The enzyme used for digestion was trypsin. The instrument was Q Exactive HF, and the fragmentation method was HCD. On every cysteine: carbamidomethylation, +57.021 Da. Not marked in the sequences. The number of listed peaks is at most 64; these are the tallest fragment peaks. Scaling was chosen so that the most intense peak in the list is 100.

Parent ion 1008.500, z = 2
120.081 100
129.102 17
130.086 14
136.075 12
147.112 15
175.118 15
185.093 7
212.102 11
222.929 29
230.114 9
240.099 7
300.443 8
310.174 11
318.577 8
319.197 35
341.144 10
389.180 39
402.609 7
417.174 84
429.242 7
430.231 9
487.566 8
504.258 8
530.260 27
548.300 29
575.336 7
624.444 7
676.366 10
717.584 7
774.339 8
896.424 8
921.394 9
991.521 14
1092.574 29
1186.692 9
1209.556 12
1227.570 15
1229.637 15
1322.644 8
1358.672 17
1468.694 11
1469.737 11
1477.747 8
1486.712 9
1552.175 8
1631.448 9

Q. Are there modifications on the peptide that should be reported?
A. Yes - cyclisation to pyroglutamate on the N-terminus.

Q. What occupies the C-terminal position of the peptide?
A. Lysine, written K.

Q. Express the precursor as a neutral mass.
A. 2014.985 Da [(m/z − 1.00728) × 2].

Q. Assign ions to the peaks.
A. 120.08 -> Imm-F | 129.10 -> y1-H2O | 130.09 -> y1-NH3 | 147.11 -> y1 | 212.10 -> int(QT-H2O) | 230.11 -> int(QT) | 319.20 -> y3 | 389.18 -> a4 | 417.17 -> b4 | 429.24 -> y4-H2O | 430.23 -> y4-NH3 | 530.26 -> b5 | 548.30 -> y5 | 676.37 -> y6 | 991.52 -> y9 | 1092.57 -> y10 | 1209.56 -> b11-H2O | 1227.57 -> b11 | 1229.64 -> y11 | 1322.64 -> b12-H2O | 1358.67 -> y12 | 1468.69 -> b13 | 1469.74 -> y13-NH3 | 1486.71 -> y13

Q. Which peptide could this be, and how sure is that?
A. [-17.0265]-QSAFLQEHTTTLQTQTAK
Confidence: secure, 99%